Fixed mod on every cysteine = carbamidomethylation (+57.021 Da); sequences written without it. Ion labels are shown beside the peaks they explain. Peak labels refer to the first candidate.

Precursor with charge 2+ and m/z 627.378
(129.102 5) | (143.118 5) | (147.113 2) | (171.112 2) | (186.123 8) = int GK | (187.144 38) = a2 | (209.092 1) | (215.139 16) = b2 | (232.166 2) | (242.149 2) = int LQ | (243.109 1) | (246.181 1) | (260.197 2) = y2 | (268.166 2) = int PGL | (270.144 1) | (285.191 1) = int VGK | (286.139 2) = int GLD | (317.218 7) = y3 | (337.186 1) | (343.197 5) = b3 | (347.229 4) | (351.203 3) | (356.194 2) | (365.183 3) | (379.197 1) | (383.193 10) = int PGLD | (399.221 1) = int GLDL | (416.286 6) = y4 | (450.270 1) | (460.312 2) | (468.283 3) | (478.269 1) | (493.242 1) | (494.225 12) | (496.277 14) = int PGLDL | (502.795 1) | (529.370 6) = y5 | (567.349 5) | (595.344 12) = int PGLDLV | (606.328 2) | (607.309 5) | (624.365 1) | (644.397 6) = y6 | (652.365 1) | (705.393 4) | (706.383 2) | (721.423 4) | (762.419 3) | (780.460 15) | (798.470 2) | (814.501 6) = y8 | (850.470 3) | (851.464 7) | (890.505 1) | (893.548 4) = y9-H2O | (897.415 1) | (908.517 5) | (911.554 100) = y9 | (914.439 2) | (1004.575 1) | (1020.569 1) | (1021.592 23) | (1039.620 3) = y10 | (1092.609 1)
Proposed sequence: TLQPGLDLVGKI
Posterior probability: 0.99
PTMs: none
Chemical formula: C57H100N14O17
Cleavages seen: 8 of 11
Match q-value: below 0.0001
From protein: Alkyl hydroperoxide reductase C (ahpC, P0A0B5)
Residues: 178-189
Species: Staphylococcus aureus
Precursor neutral mass: 1252.741 Da
Stretches of unproven order: T1-L2, G5-L6, K11-I12
Apparently also in the isolation window: IGGQVNDTAGIENFITVK [z=3] - y1 147.11, b2 171.11, y2 246.18, y3 347.23, b4 356.19, y4 460.31, y6 721.42, y7 850.47, y9 1020.57

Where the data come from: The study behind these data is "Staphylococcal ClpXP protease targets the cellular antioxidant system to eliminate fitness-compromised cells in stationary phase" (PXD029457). The origin of the sample is Staphylococcus aureus. The study asks how Staphylococcus aureus maintains population fitness in stationary phase after growth with excess glucose, proposing that acetate-induced protein damage triggers ClpXP-dependent cell death by degrading antioxidant capacity. Proteomes of a clpP mutant and wild type were compared in stationary phase, with three biological replicates per group. Proteins were cut into peptides with trypsin. The experiment used Orbitrap Fusion Lumos as its mass spectrometer.